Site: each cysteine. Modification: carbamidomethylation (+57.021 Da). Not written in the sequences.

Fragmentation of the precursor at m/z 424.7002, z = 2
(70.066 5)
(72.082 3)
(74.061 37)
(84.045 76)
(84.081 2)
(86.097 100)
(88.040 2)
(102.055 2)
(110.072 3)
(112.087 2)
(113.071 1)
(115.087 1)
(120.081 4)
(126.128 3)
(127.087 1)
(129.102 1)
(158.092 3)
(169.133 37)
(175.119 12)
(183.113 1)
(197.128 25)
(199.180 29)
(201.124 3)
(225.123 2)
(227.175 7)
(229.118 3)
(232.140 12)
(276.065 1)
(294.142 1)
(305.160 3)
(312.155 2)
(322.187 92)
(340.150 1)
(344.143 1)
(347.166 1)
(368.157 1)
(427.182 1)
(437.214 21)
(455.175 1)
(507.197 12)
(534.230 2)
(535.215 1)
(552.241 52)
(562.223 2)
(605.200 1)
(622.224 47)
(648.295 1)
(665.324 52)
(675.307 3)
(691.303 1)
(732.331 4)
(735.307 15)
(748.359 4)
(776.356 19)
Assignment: LLDCDGR (0.99)
Modified residues: only the fixed ones
Monoisotopic mass: 847.3858 Da
Error: +0.1 ppm
Measured neutral mass: 847.386 Da
Stretches of unproven order: none
Peak assignments: {"L/I immonium": 86.097, "D immonium": 88.040, "R-NH3 immonium": 112.087, "y1-NH3": 158.092, "y1": 175.119, "a2": 199.180, "b2": 227.175, "y2": 232.140, "y3": 347.166, "y6^2+": 368.157, "y4": 507.197, "y5-NH3": 605.200, "y5": 622.224, "y6": 735.307}

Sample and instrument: Sample species: Pseudomonas aeruginosa BWHPSA046. Proteins were subjected to digestion with trypsin. Instrument = Q Exactive Plus. Where isotope peaks gave a fragment's charge, it was converted to its singly charged m/z.